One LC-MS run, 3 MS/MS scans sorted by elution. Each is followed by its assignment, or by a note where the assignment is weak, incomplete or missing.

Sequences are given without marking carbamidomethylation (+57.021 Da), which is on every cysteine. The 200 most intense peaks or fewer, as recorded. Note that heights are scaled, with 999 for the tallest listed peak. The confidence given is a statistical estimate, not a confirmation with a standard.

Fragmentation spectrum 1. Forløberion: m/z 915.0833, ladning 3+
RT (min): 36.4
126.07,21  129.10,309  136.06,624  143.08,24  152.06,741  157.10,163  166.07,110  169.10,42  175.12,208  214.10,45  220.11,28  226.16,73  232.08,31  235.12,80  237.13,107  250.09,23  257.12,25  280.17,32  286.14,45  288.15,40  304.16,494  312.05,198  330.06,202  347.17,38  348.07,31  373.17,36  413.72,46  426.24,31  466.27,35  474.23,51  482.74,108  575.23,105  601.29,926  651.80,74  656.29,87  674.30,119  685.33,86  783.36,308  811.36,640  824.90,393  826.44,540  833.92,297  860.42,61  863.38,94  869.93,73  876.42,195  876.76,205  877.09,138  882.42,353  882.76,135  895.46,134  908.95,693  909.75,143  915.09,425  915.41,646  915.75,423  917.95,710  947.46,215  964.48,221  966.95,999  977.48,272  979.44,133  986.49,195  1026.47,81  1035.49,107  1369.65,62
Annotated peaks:
- 175.12: y1 +R
- 304.16: y2 +E
- 601.29: y5 +PAE
- 826.44: y7 +PK
- 413.72: y7 2+
- 966.95: y17 2+
- 157.10: b2 +GV
- 286.14: b3 +E
- 373.17: b4 +S
- 575.23: b6 +SD
- 674.30: b7 +V
- 811.36: b8 +H
- 979.44: b10 +PA
- 895.46: y8-H3PO4
- 1369.65: y12-H3PO4
- 685.33: y12-H3PO4 2+
- 833.92: y15-H3PO4 2+
- 917.95: y17-H3PO4 2+
- 986.49: y18-H3PO4 2+
- 1026.47: y18-H2O 2+
- 656.29: b7-H2O
- 129.10: a2
- 783.36: a8
- 915.09: parent 3+
- 169.10: int(PA)
- 226.16: int(PK)
- 235.12: int(HP)
- 237.13: int(VH)
- 257.12: int(QQ)
- 426.24: int(PTVQ)
- 466.27: int(PAPTV)
Top hit: GVESSDVHPAPTVQQMSS[Phospho]PKPAEER (0.98)

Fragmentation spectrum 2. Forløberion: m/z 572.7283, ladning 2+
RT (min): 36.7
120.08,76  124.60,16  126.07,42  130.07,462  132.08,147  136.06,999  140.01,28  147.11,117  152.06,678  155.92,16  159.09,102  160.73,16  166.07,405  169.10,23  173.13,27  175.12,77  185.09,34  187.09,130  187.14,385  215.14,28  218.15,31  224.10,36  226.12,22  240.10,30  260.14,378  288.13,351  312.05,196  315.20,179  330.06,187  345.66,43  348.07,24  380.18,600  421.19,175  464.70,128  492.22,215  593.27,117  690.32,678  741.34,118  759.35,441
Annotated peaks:
- 147.11: y1 +K
- 421.19: y4 +CGG
- 492.22: y5 +A
- 593.27: y6 +T
- 690.32: y7 +P
- 345.66: y7 2+
- 288.13: b2 +TW
- 759.35: y8-H3PO4
- 380.18: y8-H3PO4 2+
- 260.14: a2
- 159.09: immonium W
Top hit: TWS[Phospho]PTACGGK (0.99)

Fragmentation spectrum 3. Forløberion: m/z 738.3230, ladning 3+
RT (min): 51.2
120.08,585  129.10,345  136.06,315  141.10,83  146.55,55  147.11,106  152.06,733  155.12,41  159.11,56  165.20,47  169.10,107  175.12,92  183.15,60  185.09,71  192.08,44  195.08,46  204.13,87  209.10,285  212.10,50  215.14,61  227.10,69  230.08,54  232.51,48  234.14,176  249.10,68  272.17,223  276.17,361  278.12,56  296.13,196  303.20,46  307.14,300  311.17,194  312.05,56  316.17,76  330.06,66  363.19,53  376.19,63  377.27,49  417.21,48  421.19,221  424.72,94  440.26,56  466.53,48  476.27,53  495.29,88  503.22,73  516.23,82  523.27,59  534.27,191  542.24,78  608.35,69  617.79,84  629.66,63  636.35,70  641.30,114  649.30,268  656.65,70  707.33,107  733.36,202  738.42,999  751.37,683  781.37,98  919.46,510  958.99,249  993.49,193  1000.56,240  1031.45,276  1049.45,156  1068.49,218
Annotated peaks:
- 147.11: y1 +K
- 307.14: y2 +C
- 421.19: y3 +N
- 534.27: y4 +L
- 649.30: y5 +D
- 209.10: b2 +AH
- 296.13: b3 +S
- 523.27: b6 +LGG
- 636.35: b7 +L
- 751.37: b8 +D
- 376.19: b8 2+
- 424.72: b9 2+ +P
- 919.46: b10 +A
- 129.10: y1-H2O
- 1049.45: y9-H3PO4
- 278.12: b3-H2O
- 733.36: b8-H2O
- 608.35: a7
- 316.17: int(PAF)
- 417.21: int(PAFT)
- 120.08: immonium F
Top hit: AHSLGGLDPAFTS[Phospho]TEDLNCK (0.55) or AHSLGGLDPAFT[Phospho]STEDLNCK (0.25) or AHSLGGLDPAFTST[Phospho]EDLNCK (0.15)
The doubt is over which residue is modified.

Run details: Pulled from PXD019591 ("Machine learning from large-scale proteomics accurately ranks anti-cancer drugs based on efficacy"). The sample comes from Homo sapiens. Sample details: material: cancer cell line. Enzyme: trypsin. MS instrument: Q Exactive Plus.